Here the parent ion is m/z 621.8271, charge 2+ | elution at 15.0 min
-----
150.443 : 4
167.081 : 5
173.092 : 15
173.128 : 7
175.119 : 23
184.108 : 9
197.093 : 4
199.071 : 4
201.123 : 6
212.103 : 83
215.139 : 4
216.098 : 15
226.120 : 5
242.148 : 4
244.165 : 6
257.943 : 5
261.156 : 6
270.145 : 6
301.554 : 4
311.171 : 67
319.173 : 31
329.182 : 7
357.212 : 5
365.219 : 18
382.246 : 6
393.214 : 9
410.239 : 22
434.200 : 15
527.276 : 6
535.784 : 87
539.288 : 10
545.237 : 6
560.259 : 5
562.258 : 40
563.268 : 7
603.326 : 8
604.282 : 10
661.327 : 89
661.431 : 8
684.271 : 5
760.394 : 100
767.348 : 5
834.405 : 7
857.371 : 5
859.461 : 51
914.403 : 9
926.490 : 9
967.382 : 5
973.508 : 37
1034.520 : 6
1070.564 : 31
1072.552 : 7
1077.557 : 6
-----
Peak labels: y1 +R 175.12; y3 +GS 319.17; y4 +D 434.20; y5 +Q 562.26; y6 +V 661.33; y7 +V 760.39; y8 +V 859.46; y9 +N 973.51; y10 +P 1070.56; y10++ 535.78; b2 +TA 173.09; b3 +P 270.15; y5-NH3 545.24; y10-NH3++ 527.28; a3 242.15; PN-CO internal 184.11; PN internal 212.10; PNV internal 311.17; PNVV internal 410.24
Putative peptide: TAPNVVVQDGSR
Assignment confidence: near certain
Formula: C51H87N17O19
Theoretical neutral mass: 1241.6364 Da
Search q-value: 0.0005
Precursor neutral mass: 1241.640 Da

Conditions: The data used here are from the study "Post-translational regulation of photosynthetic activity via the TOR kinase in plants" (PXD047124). Taxonomy: Nicotiana benthamiana. Experimental condition: material: leaf; treatment: biotin labelling; time: 2 h; extract: streptavidin enrichment of biotinylated proteins. The digestion used trypsin. How were the spectra acquired? On Q Exactive, using HCD.